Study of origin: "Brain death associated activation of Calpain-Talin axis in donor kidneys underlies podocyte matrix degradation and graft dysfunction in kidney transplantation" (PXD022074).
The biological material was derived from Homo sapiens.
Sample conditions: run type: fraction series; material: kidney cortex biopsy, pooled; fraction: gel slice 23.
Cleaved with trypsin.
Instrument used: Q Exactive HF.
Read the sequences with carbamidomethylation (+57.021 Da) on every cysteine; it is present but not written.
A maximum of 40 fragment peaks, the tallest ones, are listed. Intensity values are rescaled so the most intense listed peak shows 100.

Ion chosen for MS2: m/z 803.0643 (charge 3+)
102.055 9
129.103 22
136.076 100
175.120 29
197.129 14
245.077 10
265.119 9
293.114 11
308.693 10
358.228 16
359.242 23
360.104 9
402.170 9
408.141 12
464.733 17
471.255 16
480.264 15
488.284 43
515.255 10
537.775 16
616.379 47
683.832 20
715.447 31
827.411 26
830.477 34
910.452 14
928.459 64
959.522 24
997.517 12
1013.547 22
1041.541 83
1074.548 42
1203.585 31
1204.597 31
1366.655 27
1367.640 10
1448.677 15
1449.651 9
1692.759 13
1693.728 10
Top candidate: [+26.0157]-LGLMRDDTIYEDEDVKEAIR
Probability: 90%
Mods: an acetaldehyde adduct on the N-terminus
Mass error: -1.1 ppm
Share of listed intensity explained: 92%
Backbone bonds with an ion: 13 of 19
Protein: Cytochrome b-c1 complex subunit 7 (UQCRB, P14927)
Taxon: Homo sapiens
Stretches of unproven order: L1-G2, L3-D7, A18-I19
Fragment ions:
102.055 9 imm. E
129.103 22 unassigned
136.076 100 imm. Y
175.120 29 y1
197.129 14 b2
245.077 10 int(ED)
265.119 9 int(YE-CO)
293.114 11 int(YE)
308.693 10 y5²⁺
358.228 16 y6²⁺
359.242 23 y3
360.104 9 int(DED)
402.170 9 unassigned
408.141 12 int(YED)
464.733 17 b8²⁺
471.255 16 y4-NH3
480.264 15 y8²⁺
488.284 43 y4
515.255 10 unassigned
537.775 16 y9²⁺
616.379 47 y5
683.832 20 y11²⁺
715.447 31 y6
827.411 26 b7
830.477 34 y7
910.452 14 b8-H2O
928.459 64 b8
959.522 24 y8
997.517 12 unassigned
1013.547 22 a9
1041.541 83 b9
1074.548 42 y9
1203.585 31 y10
1204.597 31 b10
1366.655 27 y11
1367.640 10 unassigned
1448.677 15 b12
1449.651 9 unassigned
1692.759 13 b14
1693.728 10 unassigned